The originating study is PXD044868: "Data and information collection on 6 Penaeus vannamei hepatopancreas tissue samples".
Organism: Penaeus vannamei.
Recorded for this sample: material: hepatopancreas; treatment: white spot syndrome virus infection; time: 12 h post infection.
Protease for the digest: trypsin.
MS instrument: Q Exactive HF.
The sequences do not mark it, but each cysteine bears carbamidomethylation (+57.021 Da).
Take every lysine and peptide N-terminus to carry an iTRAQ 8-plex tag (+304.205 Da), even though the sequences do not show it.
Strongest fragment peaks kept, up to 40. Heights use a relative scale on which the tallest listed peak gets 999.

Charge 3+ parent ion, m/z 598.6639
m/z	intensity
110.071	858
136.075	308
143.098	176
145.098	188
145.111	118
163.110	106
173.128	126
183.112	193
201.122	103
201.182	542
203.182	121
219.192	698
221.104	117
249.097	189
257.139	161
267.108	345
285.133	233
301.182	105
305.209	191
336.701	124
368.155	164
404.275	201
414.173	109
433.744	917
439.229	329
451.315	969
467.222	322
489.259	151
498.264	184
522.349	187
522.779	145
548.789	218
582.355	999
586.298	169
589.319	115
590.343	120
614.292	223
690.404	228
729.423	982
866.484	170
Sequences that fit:
1. VQSAYGSSSTAK	90%
Modifications: only the fixed ones; Molecular formula: C63[13C]14H128N20[15N]2O26; Calculated mass: 1792.9781 Da; Error: -4.6 ppm; Share of listed intensity explained: 25%; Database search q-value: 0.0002; From protein: TEP1-F (C7M84_007739, A0A3R7MMK2); Location: 206-217; Protein's organism: Penaeus vannamei; Measured neutral mass: 1792.970 Da; Residues whose order the peaks leave open: Q2-A4, Y5-T10
Matched peaks:
136.075 Y immonium
404.275 b(1)
433.744 y(6)-H2O^2
451.315 y(1)
522.349 y(2)
690.404 b(4)
866.484 y(6)-H2O